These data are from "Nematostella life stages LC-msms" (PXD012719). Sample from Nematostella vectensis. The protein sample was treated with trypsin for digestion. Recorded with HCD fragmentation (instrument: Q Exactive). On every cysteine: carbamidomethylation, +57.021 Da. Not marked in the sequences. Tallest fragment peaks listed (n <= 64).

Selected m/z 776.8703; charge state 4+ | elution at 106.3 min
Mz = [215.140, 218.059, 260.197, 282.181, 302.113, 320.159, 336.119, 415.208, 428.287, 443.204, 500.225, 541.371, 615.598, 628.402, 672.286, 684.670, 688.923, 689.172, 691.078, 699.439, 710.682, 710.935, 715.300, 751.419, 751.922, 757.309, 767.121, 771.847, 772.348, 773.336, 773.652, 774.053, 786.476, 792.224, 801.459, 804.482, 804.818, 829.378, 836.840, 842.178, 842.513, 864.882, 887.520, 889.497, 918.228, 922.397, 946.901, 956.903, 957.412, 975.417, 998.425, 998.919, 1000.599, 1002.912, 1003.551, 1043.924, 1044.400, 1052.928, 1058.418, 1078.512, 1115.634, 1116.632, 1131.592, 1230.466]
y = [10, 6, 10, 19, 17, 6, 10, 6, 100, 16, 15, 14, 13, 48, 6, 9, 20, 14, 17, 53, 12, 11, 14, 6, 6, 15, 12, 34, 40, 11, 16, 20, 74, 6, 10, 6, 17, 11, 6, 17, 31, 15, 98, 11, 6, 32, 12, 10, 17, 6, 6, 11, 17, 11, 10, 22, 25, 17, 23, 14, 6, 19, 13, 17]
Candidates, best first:
1. AAYHGPCWDGDKAIWDCTLTSASLPAIK (99%)
Modified residues: only the fixed ones
Chemical formula: C138H206N36O42S2
Calculated monoisotopic mass: 3103.4532 Da
Precursor mass error: -0.3 ppm
Intensity explained: 61%
Backbone bonds with an ion: 17 of 27
Measured neutral mass: 3103.452 Da
Fragment annotation: 260.197 [y2 +IK], 428.287 [y4 +PA], 541.371 [y5 +L], 628.402 [y6 +S], 699.439 [y7 +A], 786.476 [y8 +S], 887.520 [y9 +T], 1000.599 [y10 +L], 443.204 [b4], 500.225 [b5 +G], 757.309 [b7 +PC], 1058.418 [b9 +WD], 1230.466 [b11 +GD], 715.300 [b13^2 +KA], 771.847 [b14^2 +I], 864.882 [b15^2 +W], 922.397 [b16^2 +D], 1052.928 [b18^2 +CT], 1043.924 [b18-H2O^2], 415.208 [a4], 215.140 [internal-TL], 282.181 [internal-LPA], 302.113 [internal-WD], 772.348 [b14^2+i]